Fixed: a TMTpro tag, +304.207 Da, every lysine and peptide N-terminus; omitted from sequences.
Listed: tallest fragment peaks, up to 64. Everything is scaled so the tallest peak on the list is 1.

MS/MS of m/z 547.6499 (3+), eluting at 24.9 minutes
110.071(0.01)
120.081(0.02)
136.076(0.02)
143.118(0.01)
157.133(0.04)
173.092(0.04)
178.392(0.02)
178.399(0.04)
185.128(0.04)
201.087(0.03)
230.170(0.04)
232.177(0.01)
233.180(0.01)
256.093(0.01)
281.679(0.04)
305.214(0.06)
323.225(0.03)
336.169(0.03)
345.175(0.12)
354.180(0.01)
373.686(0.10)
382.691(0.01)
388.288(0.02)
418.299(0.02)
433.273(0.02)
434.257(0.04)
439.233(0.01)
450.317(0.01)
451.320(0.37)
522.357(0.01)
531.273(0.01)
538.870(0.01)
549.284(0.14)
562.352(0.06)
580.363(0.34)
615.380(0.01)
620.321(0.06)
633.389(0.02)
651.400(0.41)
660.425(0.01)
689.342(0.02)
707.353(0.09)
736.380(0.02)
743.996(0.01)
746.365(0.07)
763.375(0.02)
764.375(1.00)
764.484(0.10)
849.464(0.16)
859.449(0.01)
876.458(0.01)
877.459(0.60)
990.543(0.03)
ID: EDASGLLAEK
Reliability: 0.99
Other contenders: none
Elemental formula: C59[13C]14H123N13[15N]4O24 | Calculated mass: 1639.9278 Da | Explained intensity: 85% | Bond coverage: 9 of 9 | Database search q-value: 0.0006 | Source protein: Serine--tRNA ligase, cytoplasmic (SES1, P07284) | Residues: 71-80 | Species: Saccharomyces cerevisiae | Residues the ladder does not order: none
What each peak is:
110.071(0.01) (unknown)
120.081(0.02) (unknown)
136.076(0.02) (unknown)
143.118(0.01) (unknown)
157.133(0.04) (int. LA-CO)
173.092(0.04) (int. AE-CO)
178.392(0.02) (unknown)
178.399(0.04) (unknown)
185.128(0.04) (int. LA)
201.087(0.03) (int. AE)
230.170(0.04) (unknown)
232.177(0.01) (unknown)
233.180(0.01) (unknown)
256.093(0.01) (unknown)
281.679(0.04) (y2-H2O²⁺)
305.214(0.06) (intact tag)
323.225(0.03) (unknown)
336.169(0.03) (unknown)
345.175(0.12) (unknown)
354.180(0.01) (unknown)
373.686(0.10) (unknown)
382.691(0.01) (unknown)
388.288(0.02) (unknown)
418.299(0.02) (unknown)
433.273(0.02) (unknown)
434.257(0.04) (b1)
439.233(0.01) (unknown)
450.317(0.01) (unknown)
451.320(0.37) (y1)
522.357(0.01) (unknown)
531.273(0.01) (b2-H2O)
538.870(0.01) (unknown)
549.284(0.14) (b2)
562.352(0.06) (y2-H2O)
580.363(0.34) (y2)
615.380(0.01) (unknown)
620.321(0.06) (b3)
633.389(0.02) (y3-H2O)
651.400(0.41) (y3)
660.425(0.01) (unknown)
689.342(0.02) (b4-H2O)
707.353(0.09) (b4)
736.380(0.02) (a5)
743.996(0.01) (unknown)
746.365(0.07) (b5-H2O)
763.375(0.02) (unknown)
764.375(1.00) (b5)
764.484(0.10) (y4)
849.464(0.16) (a6)
859.449(0.01) (b6-H2O)
876.458(0.01) (unknown)
877.459(0.60) (b6)
990.543(0.03) (b7)

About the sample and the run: Sample origin: Saccharomyces cerevisiae. Experimental condition: strain: W303; material: cells; genotype: wild type; medium: YEPD (yeast extract, peptone, glucose); method: TMT isobaric labelling. Protein cleavage by trypsin. The data were collected using HCD fragmentation.